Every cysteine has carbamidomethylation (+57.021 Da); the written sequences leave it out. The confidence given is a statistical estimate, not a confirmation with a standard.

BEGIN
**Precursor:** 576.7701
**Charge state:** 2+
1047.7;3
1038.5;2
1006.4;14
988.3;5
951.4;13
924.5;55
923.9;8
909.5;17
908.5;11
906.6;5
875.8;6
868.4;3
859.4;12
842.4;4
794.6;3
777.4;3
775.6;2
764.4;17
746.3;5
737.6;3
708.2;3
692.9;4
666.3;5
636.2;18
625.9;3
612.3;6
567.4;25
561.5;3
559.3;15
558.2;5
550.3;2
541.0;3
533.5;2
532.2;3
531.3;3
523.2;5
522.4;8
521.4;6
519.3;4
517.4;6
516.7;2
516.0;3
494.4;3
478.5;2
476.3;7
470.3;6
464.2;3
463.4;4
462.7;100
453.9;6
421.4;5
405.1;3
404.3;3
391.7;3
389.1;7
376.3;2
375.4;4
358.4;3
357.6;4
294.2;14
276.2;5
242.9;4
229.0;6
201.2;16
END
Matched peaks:
294.2	y2
521.4	y5
636.2	y6
764.4	y7
924.5	y8
462.7	y8++
389.1	b3
517.4	b4
746.3	b7
859.4	b8
1006.4	b9
276.2	y2-H2O
842.4	b8-NH3
201.2	a2
Suggested sequence: DICQDGGIFK
Probability: 99%
Elemental formula: C49H77N13O17S | Precursor error: -2.1 ppm | Matched intensity: 52% | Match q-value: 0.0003 | Neutral mass: 1151.526 Da | Order taken from the database: D1-I2

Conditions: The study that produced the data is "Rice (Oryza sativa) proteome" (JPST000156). organism=Oryza sativa. Sample details: material: undifferentiated cultured cells; extract: tryptic digest; fraction: IEF fraction 1. Cleavage enzyme: trypsin. Recorded on LTQ Orbitrap. The fragment scans are low resolution (about ±0.5 m/z).